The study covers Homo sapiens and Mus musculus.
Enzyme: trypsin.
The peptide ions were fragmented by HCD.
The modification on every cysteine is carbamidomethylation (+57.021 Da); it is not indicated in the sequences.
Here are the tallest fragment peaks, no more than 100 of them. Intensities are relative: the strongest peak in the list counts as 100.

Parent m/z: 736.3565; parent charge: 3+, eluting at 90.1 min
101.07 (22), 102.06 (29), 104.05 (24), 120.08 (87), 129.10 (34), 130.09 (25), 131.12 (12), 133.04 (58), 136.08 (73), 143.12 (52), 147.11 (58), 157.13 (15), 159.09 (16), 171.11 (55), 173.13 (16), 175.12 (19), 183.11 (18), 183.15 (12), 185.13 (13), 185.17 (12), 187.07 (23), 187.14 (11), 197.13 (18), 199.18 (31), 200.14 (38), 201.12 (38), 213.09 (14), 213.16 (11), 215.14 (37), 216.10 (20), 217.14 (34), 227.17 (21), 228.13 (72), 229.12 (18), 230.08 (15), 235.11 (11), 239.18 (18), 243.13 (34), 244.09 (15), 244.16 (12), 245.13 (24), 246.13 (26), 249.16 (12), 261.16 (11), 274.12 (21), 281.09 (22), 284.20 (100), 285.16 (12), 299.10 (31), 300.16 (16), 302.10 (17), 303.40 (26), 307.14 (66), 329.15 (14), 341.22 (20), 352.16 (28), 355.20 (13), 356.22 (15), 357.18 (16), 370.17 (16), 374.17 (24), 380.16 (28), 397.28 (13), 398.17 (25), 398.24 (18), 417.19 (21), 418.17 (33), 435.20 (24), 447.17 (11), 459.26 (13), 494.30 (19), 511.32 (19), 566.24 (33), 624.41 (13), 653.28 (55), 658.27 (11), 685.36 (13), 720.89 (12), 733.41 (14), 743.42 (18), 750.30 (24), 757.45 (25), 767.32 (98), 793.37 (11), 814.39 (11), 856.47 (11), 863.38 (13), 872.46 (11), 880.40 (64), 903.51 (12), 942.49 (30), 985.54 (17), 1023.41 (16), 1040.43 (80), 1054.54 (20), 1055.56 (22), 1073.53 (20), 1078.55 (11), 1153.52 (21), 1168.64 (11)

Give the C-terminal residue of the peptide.
Lysine [K].

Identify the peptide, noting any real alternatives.
  GLIINLEDGEICLNSMQCK [0.99]

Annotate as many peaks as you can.
147.11 -> y1+ | 307.14 -> y2+ | 435.20 -> y3+ | 566.24 -> y4+ | 653.28 -> y5+ | 767.32 -> y6+ | 880.40 -> y7+ | 1040.43 -> y8+ | 1153.52 -> y9+ | 171.11 -> b2+ | 284.20 -> b3+ | 397.28 -> b4+ | 511.32 -> b5+ | 624.41 -> b6+ | 1054.54 -> b10+ | 129.10 -> y1-H2O+ | 130.09 -> y1-NH3+ | 417.19 -> y3-H2O+ | 418.17 -> y3-NH3+ | 750.30 -> y6-NH3+ | 863.38 -> y7-NH3+ | 1023.41 -> y8-NH3+ | 494.30 -> b5-NH3+ | 143.12 -> a2+ | 300.16 -> int GEI | 302.10 -> int EDG | 341.22 -> int IIN | 357.18 -> int NLE | 101.07 -> Q immonium | 102.06 -> E immonium | 104.05 -> M immonium | 133.04 -> C(cam) immonium

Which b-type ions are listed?
b2, b3, b4, b5, b6 and b10.

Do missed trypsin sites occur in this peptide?
No site was missed.